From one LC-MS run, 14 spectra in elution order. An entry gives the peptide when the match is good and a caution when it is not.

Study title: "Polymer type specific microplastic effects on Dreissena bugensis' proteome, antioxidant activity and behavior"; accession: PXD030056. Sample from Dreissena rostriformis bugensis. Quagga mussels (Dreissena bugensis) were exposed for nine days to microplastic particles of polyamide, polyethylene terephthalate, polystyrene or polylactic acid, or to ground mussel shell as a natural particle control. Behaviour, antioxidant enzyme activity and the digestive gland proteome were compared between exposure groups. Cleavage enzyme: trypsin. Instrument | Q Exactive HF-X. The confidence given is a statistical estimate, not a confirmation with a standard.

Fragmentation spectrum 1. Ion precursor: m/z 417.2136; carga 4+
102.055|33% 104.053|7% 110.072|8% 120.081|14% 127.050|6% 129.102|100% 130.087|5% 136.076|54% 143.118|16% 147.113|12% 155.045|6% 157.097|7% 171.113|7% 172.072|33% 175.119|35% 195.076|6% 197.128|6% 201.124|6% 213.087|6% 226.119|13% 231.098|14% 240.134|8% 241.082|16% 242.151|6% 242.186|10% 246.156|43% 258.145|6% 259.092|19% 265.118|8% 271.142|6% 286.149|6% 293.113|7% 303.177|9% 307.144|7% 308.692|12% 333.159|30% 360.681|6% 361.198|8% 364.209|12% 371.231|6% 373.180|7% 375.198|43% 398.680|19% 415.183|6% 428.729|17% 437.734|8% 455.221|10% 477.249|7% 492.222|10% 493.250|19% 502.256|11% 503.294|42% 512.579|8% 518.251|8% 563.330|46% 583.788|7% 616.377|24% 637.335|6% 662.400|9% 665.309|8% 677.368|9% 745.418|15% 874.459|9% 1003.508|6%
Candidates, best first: {"VK(+14.02)EEYEEELKEAR": "60%", "VKE(+14.02)EYEEELKEAR": "20%", "VKEE(+14.02)YEEELKEAR": "5%"}
Too few site-determining ions to place the modification firmly.
Neutral mass: 1664.825 Da
Interpreted peaks (best match):
Imm-Y: 136.08
y2: 246.16
y3: 375.20
y4: 503.29
y1: 175.12
Imm-E: 102.06
y5: 616.38
y8-H2O++: 493.25
y7-H2O++: 428.73
y6: 745.42
y5++: 308.69
y6-H2O++: 364.21
y8++: 502.26
b2: 242.19
y7: 874.46
y7++: 437.73
y9++: 583.79
y8: 1003.51
b3: 371.23

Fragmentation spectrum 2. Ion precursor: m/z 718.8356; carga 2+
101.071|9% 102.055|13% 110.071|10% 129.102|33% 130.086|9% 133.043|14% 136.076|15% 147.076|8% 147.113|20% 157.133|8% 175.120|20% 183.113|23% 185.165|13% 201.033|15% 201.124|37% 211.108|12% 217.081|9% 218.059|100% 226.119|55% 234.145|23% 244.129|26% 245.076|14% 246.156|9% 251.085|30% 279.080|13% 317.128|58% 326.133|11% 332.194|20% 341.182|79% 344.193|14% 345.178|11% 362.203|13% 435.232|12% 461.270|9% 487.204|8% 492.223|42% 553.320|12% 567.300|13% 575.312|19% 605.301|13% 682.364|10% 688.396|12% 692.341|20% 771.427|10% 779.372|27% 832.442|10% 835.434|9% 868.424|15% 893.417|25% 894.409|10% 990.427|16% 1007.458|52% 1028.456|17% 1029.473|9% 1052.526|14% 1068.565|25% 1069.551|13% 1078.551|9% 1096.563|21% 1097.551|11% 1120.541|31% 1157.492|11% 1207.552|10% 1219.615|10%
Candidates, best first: {"EVDEQM(+15.99)LNVQSK picked at isotope +1": "85%"}
Theoretical neutral mass: 1434.6661 Da; Matched intensity: 21%; Bond coverage: 8 of 11; Neutral mass: 1435.657 Da (M+1 peak)
Interpreted peaks:
a2: 201.12
y1-H2O: 129.10
y2: 234.15
y1: 147.11
y5: 575.31
y3-H2O: 344.19
y3: 362.20
a1: 102.06
b2-H2O: 211.11
y6: 688.40
b3-H2O: 326.13
y3-NH3: 345.18
y10: 1207.55
y1-NH3: 130.09
Imm-Q: 101.07
y4: 461.27
y7: 835.43

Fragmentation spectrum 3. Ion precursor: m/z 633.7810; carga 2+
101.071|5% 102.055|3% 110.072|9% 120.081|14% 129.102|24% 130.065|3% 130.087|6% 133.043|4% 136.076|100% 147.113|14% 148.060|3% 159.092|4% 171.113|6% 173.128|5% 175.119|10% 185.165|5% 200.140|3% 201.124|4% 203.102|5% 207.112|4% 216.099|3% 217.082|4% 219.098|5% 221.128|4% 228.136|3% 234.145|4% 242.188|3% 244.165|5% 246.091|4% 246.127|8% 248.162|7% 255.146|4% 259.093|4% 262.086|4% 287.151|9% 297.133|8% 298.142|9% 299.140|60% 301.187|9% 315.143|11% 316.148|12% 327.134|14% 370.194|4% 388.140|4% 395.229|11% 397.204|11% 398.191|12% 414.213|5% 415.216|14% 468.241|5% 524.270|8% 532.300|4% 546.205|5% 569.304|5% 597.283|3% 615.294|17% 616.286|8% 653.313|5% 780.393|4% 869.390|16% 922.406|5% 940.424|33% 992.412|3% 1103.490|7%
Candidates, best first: {"YYASEEE(+14.02)FSK": "30%"}
Neutral mass: 1265.547 Da
Interpreted peaks:
Imm-Y: 136.08
a2: 299.14
y8: 940.42
y1-H2O: 129.10
y7: 869.39
Imm-F: 120.08
y1: 147.11
b2: 327.13
y4: 524.27
y9: 1103.49
y1-NH3: 130.09
y5: 653.31
int EE: 259.09
int SE: 217.08
y2: 234.15
Imm-E: 102.06

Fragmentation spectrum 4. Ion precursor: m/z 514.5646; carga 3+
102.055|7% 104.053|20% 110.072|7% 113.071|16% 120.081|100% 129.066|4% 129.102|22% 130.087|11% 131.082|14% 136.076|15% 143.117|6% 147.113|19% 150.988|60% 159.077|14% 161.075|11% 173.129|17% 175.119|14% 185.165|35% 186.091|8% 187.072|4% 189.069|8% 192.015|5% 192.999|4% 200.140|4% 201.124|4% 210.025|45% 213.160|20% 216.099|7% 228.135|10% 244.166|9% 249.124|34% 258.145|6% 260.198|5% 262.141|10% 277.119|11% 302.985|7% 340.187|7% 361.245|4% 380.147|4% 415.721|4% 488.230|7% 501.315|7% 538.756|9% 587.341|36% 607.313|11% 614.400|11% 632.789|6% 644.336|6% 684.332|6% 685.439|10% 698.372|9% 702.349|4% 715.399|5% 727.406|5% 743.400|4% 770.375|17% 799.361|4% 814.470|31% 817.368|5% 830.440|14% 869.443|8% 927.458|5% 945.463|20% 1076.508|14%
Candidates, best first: {"FEGMMDSVRPEDK picked at isotope +1": "99%"}
Theoretical neutral mass: 1539.6698 Da; Matched intensity: 37%; Bond coverage: 9 of 12; Neutral mass: 1540.672 Da (M+1 peak)
Interpreted peaks:
Imm-F: 120.08
a2: 249.12
y1-H2O: 129.10
Imm-M: 104.05
y8: 945.46
y1: 147.11
y7: 830.44
y9: 1076.51
y1-NH3: 130.09
b2: 277.12
y2: 262.14
y9++: 538.76
Imm-E: 102.06
y4: 488.23
y11++: 632.79
y5: 644.34
y8-H2O: 927.46
y7++: 415.72
y6: 743.40

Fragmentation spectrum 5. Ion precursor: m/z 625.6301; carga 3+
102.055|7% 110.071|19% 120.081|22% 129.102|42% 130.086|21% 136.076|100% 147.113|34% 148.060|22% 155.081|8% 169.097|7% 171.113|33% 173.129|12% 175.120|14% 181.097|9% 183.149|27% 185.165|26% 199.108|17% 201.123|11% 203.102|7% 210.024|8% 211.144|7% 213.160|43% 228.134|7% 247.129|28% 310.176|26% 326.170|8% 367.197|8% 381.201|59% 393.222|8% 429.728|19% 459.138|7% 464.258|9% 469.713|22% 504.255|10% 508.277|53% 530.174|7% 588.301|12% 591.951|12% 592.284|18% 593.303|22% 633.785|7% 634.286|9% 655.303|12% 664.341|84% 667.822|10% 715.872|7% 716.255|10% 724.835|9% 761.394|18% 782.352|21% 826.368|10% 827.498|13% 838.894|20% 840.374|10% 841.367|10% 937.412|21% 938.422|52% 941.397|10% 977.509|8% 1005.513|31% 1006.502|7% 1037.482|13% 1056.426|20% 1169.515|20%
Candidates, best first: {"TPLDDYVYREDPTYK": "90%"}
Theoretical neutral mass: 1873.8734 Da; Precursor mass error: -2.6 ppm; Matched intensity: 34%; Bond coverage: 7 of 14; Neutral mass: 1873.868 Da
Interpreted peaks:
Imm-Y: 136.08
y4: 508.28
y1-H2O: 129.10
y1: 147.11
a2: 171.11
y2: 310.18
y12++: 782.35
y1-NH3: 130.09
y13++: 838.89
y14+++ isotope: 592.28
b2: 199.11
y14+++: 591.95
y11++: 724.84
b2-H2O: 181.10
int PLD: 326.17
Imm-E: 102.06

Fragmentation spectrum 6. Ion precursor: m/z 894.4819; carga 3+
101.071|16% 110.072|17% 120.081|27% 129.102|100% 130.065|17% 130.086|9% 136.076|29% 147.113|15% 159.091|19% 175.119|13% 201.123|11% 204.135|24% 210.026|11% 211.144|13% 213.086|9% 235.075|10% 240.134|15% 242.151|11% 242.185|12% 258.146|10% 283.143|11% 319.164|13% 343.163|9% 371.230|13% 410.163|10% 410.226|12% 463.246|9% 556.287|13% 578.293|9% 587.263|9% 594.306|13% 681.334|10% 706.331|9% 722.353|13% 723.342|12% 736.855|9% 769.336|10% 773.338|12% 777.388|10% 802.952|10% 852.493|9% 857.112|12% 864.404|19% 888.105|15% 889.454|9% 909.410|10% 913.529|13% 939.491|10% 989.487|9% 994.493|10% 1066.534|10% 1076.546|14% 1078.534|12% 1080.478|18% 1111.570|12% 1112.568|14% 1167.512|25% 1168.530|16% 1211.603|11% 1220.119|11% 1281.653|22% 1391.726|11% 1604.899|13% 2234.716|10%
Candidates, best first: {"IKEGSIMDTTPLIAVGDHIEKIDGK picked at isotope +1": "90%"}
Theoretical neutral mass: 2679.4153 Da; Matched intensity: 36%; Bond coverage: 8 of 24; Neutral mass: 2680.424 Da (M+1 peak)
Interpreted peaks:
y1-H2O: 129.10
y2: 204.14
Imm-H: 110.07
y1: 147.11
b10: 1076.55
y10 isotope: 1112.57
b3: 371.23
y15: 1604.90
y10++: 556.29
y3: 319.16
b2: 242.19
y10: 1111.57
y23-NH3++: 1211.60
y23++: 1220.12
b5++: 258.15
y15++: 802.95
int AVGD: 343.16
b11-H2O++: 578.29
y1-NH3: 130.09

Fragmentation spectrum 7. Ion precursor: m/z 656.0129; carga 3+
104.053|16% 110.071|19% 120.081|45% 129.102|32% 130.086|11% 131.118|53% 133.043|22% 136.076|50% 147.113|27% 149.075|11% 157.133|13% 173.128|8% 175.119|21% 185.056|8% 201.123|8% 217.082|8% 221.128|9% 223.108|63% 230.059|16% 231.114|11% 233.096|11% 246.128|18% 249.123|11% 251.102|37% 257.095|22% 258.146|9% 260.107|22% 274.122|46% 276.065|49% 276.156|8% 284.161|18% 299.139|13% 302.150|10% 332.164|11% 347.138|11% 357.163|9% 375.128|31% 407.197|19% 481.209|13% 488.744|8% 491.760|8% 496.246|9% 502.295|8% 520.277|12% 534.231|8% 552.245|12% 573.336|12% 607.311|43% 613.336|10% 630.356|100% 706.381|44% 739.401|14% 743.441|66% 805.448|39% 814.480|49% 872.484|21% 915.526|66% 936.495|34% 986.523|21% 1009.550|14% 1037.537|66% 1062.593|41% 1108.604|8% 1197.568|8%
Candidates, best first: {"C(+57.02)DVIAQGIVHAGEQLNLK picked at isotope +1": "90%"}
Theoretical neutral mass: 1964.0149 Da; Matched intensity: 17%; Bond coverage: 7 of 17; Neutral mass: 1965.017 Da (M+1 peak)
Interpreted peaks:
b2: 276.07
y1-H2O: 129.10
b3: 375.13
y1: 147.11
a1: 133.04
y8: 872.48
Imm-H: 110.07
y14++: 739.40
y9: 1009.55
a3: 347.14
y1-NH3: 130.09
y10: 1108.60

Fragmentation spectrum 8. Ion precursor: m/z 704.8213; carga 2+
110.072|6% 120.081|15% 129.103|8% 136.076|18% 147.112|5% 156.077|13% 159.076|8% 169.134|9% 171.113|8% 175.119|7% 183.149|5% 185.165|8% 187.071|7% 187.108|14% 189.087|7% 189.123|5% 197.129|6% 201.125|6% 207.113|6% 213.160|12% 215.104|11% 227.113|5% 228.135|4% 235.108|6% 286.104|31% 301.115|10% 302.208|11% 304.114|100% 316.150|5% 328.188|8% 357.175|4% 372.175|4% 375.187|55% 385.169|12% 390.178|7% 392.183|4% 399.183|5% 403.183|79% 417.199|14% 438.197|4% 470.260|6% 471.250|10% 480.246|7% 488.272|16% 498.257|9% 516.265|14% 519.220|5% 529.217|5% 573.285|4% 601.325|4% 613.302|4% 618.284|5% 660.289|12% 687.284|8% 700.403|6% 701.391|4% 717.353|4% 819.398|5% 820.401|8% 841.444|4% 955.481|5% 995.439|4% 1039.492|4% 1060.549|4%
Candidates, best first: {"DANLDYVVEYAH": "90%"}
Theoretical neutral mass: 1407.6307 Da; Precursor mass error: -1.9 ppm; Matched intensity: 14%; Bond coverage: 10 of 11; Neutral mass: 1407.628 Da
Interpreted peaks:
Imm-Y: 136.08
y1: 156.08
b3: 301.12
a2: 159.08
y3: 390.18
b2: 187.07
Imm-H: 110.07
y5: 618.28
y2: 227.11
b5: 529.22
y4: 519.22
y8: 995.44
y6: 717.35

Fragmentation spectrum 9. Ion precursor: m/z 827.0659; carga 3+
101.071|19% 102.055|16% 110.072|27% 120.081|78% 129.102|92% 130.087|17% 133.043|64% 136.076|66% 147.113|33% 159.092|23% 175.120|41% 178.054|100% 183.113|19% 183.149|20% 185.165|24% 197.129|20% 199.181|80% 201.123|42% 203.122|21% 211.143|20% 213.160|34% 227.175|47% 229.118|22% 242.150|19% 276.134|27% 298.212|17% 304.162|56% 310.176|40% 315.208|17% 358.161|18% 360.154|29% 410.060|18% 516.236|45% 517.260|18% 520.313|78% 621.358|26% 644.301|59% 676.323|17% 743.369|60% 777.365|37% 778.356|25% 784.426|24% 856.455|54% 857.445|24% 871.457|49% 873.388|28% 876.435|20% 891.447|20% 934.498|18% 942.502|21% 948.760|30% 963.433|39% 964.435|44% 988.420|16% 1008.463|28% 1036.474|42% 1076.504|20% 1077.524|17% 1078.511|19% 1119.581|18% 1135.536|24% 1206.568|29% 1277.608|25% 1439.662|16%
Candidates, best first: {"EVELDTPTKDSFC(+57.02)VLVQPDER picked at isotope +2": "90%"}
Theoretical neutral mass: 2476.1792 Da; Matched intensity: 27%; Bond coverage: 8 of 20; Neutral mass: 2478.176 Da (M+2 peak)
Interpreted peaks:
Imm-F: 120.08
Imm-C(cam): 133.04
y6: 743.37
y5: 644.30
y2: 304.16
y7: 856.46
y4: 516.24
a2: 201.12
y1: 175.12
b2: 229.12
Imm-Q: 101.07
b19-H2O++: 1078.51
b3: 358.16
a1: 102.06

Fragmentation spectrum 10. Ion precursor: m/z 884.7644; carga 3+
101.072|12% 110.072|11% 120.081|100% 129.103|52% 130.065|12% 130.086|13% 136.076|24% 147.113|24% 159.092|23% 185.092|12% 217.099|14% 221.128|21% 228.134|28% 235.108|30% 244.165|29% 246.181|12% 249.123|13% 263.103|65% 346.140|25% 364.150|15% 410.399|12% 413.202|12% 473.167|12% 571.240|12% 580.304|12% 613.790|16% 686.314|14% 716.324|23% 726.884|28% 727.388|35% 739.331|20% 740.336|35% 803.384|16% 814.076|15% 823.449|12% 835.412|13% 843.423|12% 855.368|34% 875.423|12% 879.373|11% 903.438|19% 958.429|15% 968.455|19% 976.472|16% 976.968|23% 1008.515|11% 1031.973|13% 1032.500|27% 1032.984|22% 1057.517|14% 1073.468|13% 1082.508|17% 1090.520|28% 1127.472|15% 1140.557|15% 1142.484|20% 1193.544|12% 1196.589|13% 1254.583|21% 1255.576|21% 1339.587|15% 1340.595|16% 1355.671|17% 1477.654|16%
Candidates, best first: {"GKNEPIAIGGAWSPSLDGANPMEDPK picked at isotope +1": "60%", "NAPPTGGHVDHRSGPFSNSFEISIK picked at isotope +1": "10%"}
More than one peptide fits the precursor and some of the fragments.
Neutral mass: 2651.271 Da (M+1 peak)
Interpreted peaks (best match):
y1-H2O: 129.10
y2: 244.17
y1: 147.11
Imm-W: 159.09
y6: 716.32
y12-H2O: 1255.58
b22++: 1082.51
y9: 958.43
y1-NH3: 130.09
y10: 1073.47

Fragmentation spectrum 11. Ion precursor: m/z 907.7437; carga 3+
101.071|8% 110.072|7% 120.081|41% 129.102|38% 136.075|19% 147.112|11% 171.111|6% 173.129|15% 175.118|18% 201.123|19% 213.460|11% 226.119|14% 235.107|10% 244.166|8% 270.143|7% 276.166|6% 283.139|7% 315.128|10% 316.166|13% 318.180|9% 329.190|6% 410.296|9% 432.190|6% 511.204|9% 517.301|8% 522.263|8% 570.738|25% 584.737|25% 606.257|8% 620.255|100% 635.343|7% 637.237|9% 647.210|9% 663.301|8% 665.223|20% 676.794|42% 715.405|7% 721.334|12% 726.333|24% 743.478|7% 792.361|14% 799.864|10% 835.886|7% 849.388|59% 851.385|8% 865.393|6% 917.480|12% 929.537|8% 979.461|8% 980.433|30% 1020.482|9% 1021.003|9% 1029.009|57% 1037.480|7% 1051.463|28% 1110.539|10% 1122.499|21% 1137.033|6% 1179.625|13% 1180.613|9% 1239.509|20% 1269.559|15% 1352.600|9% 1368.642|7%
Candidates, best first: {"SIHDDHSDNFAIVFAAMGANMETAR picked at isotope +1": "99%"}
Theoretical neutral mass: 2719.2119 Da; Matched intensity: 53%; Bond coverage: 13 of 24; Neutral mass: 2720.209 Da (M+1 peak)
Interpreted peaks:
b11++: 620.26
y8: 849.39
b12++: 676.79
Imm-F: 120.08
y9: 980.43
y10: 1051.46
b10++: 584.74
b13++: 726.33
y11: 1122.50
b11: 1239.51
b2: 201.12
y1: 175.12
a2: 173.13
y12: 1269.56
y7: 792.36
y6: 721.33
b14++: 799.86
int VFA: 318.18
b9++: 511.20
b12: 1352.60
y13: 1368.64
Imm-H: 110.07
y3-H2O: 329.19

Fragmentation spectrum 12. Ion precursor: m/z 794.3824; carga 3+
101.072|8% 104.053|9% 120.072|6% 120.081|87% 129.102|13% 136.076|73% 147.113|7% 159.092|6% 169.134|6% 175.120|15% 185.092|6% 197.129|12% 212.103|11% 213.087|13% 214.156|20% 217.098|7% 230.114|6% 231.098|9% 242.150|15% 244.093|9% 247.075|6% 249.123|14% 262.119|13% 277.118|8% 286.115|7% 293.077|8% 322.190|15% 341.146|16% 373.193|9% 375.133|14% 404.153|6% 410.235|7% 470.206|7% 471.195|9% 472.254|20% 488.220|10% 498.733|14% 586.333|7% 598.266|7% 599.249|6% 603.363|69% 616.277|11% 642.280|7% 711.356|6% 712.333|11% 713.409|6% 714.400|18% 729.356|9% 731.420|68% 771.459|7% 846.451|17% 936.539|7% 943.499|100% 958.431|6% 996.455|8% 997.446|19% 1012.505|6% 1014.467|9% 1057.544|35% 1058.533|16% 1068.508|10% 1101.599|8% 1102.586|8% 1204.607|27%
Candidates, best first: none found
Neutral mass: 2380.125 Da

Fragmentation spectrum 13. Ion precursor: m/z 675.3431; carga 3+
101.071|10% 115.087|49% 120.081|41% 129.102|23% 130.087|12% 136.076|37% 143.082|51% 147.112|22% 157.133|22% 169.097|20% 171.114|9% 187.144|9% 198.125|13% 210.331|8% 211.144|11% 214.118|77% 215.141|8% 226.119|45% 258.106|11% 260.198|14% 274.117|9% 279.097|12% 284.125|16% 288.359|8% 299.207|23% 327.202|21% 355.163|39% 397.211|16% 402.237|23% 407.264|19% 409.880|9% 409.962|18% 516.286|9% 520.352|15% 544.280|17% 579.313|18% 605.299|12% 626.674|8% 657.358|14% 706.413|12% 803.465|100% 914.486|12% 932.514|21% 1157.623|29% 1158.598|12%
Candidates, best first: {"AAALYDFNPQEPGELFLK picked at isotope +1": "95%"}
Theoretical neutral mass: 2022.0098 Da; Matched intensity: 83%; Bond coverage: 12 of 17; Neutral mass: 2023.007 Da (M+1 peak)
Interpreted peaks:
y7: 803.47
b3: 214.12
b2: 143.08
a2: 115.09
int PQ: 226.12
Imm-F: 120.08
int PQE: 355.16
Imm-Y: 136.08
y10: 1157.62
y1-H2O: 129.10
y7++: 402.24
a4: 299.21
y1: 147.11
y8: 932.51
b4: 327.20
y3: 407.26
y10++: 579.31
int PGELF: 544.28
int PGEL: 397.21
int EPG: 284.13
y4: 520.35
y2: 260.20
int PGELFL: 657.36
int PQ-CO: 198.13
y6: 706.41
y1-NH3: 130.09
int YD: 279.10
y8-H2O: 914.49
b6: 605.30
Imm-Q: 101.07

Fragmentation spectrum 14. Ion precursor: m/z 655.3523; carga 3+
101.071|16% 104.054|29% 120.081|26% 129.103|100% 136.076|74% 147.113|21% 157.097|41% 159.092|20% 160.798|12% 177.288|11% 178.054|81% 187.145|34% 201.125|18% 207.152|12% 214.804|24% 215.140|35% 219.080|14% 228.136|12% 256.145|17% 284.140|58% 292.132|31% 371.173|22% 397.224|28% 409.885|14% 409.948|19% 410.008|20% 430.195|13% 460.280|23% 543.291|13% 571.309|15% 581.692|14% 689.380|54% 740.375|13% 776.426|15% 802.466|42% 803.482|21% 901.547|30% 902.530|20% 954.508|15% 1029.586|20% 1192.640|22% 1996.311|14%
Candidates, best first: {"GVMSPWIYQVLTQAEIK picked at isotope +1": "99%"}
Theoretical neutral mass: 1962.0285 Da; Matched intensity: 68%; Bond coverage: 8 of 16; Neutral mass: 1963.035 Da (M+1 peak)
Interpreted peaks:
a2: 129.10
Imm-Y: 136.08
int PW: 284.14
y6: 689.38
y7: 802.47
b2: 157.10
int LT: 215.14
int LT-CO: 187.15
int YQ: 292.13
y8: 901.55
Imm-M: 104.05
int PWI: 397.22
y4: 460.28
y10: 1192.64
int SPW: 371.17
y1: 147.11
Imm-W: 159.09
y9: 1029.59
int PW-CO: 256.15
Imm-Q: 101.07
y5-NH3: 571.31
int MS: 219.08
int TQAE: 430.20
int QV: 228.14